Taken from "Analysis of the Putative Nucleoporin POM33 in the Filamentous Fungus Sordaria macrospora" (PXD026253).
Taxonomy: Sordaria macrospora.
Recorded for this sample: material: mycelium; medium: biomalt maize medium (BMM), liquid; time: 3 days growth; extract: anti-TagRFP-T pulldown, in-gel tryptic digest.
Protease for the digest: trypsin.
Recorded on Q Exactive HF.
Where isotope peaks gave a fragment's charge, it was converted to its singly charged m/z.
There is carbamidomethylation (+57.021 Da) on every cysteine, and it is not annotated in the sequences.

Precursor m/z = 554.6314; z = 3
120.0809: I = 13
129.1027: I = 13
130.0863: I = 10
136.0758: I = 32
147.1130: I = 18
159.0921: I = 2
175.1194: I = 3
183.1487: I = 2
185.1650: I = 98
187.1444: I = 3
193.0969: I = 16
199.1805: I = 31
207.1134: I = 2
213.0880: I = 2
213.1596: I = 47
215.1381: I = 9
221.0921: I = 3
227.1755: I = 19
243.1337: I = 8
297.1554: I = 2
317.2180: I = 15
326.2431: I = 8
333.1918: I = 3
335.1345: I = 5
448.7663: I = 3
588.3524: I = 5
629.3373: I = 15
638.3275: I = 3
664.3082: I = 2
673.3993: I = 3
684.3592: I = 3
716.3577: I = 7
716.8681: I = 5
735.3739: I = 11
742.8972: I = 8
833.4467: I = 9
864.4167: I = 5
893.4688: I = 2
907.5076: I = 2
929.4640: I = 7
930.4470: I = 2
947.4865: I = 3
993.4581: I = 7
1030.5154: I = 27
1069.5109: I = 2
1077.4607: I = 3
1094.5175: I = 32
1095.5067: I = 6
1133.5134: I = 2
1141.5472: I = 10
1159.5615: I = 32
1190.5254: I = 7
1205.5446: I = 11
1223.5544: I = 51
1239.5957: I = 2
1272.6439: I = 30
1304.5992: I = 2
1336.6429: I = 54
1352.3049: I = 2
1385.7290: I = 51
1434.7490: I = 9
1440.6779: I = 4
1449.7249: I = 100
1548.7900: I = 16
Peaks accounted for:
  129.1027 y1-H2O
  130.0863 y1-NH3
  147.1130 y1
  185.1650 a2
  199.1805 LL-CO internal
  213.1596 b2
  215.1381 LE-CO internal
  227.1755 LL internal
  243.1337 LE internal
  317.2180 y3
  326.2431 b3
  588.3524 y5
  716.3577 y12-H2O^2
  735.3739 y6
  864.4167 y7
  929.4640 y8-CH4SO
  993.4581 y8
  1030.5154 y9-CH4SO
  1094.5175 y9
  1159.5615 y10-CH4SO
  1205.5446 y10-H2O
  1223.5544 y10
  1272.6439 y11-CH4SO
  1336.6429 y11
  1385.7290 y12-CH4SO
  1449.7249 y12
  1548.7900 y13
Best hit: LVLLETEEM[Oxidation]RDGIK
Chance of being right: 0.99
Monoisotopic mass: 1660.8706 Da
Error: +1.1 ppm
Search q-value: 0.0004
From protein: Major facilitator superfamily (MFS) profile domain-containing protein (SMACR_01480, A0A8S8ZND5)
Protein's organism: Sordaria macrospora
Measured neutral mass: 1660.872 Da
Order not fixed by the main ion series: R10-D11, G12-I13